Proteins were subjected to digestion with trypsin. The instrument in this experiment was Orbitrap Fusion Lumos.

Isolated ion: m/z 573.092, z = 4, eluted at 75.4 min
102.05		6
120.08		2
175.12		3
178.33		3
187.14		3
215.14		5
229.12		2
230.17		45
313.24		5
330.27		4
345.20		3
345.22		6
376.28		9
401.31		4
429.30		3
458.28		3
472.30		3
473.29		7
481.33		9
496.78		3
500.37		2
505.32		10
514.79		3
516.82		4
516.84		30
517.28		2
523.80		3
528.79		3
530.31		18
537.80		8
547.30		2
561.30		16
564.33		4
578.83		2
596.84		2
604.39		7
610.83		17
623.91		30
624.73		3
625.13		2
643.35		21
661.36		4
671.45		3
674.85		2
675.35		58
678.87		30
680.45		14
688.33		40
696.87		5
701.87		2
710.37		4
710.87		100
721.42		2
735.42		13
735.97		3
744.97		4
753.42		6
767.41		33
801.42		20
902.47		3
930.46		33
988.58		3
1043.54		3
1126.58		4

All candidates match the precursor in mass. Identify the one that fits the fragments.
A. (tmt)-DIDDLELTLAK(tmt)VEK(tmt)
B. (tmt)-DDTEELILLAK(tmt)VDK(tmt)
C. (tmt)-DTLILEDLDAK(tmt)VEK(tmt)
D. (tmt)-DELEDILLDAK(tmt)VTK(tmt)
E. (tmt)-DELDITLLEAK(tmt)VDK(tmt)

Select A ((tmt)-DIDDLELTLAK(tmt)VEK(tmt)).

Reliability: secure
Peak annotations: 230.17 whole tag; 688.33 b4; 930.46 b6; 623.91 y7++; 516.84 y5++; 801.42 b5; 680.45 y8++; 505.32 y2; 481.33 y4++; 376.28 y1; 604.39 y3; 102.05 imm E; 744.97 y9++; 1126.58 b8-H2O; 458.28 b2; 1043.54 b7; 671.45 y8-H2O++; 735.97 y9-H2O++; 902.47 a6; 345.20 b1